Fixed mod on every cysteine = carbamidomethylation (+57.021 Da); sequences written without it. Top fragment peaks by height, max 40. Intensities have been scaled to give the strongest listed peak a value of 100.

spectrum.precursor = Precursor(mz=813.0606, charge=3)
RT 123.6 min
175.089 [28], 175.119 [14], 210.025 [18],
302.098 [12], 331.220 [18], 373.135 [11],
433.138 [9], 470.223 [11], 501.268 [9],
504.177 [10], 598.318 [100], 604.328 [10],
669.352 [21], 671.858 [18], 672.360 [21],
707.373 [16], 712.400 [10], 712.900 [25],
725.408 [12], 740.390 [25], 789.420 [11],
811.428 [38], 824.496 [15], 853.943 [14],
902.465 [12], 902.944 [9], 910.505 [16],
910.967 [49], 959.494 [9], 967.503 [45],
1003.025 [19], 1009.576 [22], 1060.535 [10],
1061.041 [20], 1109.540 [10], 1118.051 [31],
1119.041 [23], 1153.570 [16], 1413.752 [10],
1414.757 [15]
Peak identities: 175.119 is y1, 331.220 is y2, 604.328 is y10^2, 789.420 is y13^2, 853.943 is y14^2, 910.967 is y15^2, 967.503 is y16^2, 1003.025 is y17^2, 1060.535 is y18^2, 1118.051 is y19^2, 1153.570 is y20^2, 433.138 is b4, 504.177 is b5, 1109.540 is y19-17^2, 175.089 is a2, 302.098 is int. ADD, 373.135 is int. ADDA, 1061.041 is y18^2 isotope
ID: MADDALNEQLEKAQAYISDRR, very strong
Modifications: none | Precursor error: -4.2 ppm | Cleavages seen: 11 of 20 | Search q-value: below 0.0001 | Source protein: DNA-directed RNA polymerase subunit beta (rpoB, Q51561) | Location: 1019-1039 | Taxon: Pseudomonas aeruginosa
Probable co-eluting peptide: RLLVEGGVGQFADALVAAAPPGAEK, 3+, precursor 812.78. Ions: 501.268 is y5, 598.318 is y6, 669.352 is y7, 740.390 is y8, 811.428 is y9, 824.496 is b8, 1009.576 is b10, 1413.752 is b14

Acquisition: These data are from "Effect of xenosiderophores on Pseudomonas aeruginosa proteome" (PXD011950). Species sampled: Pseudomonas aeruginosa PAO1. Experimental condition: strain: PAO1; material: cell lysate; medium: iron-starvation medium. The digest was prepared with trypsin. Analysis was carried out on Q Exactive.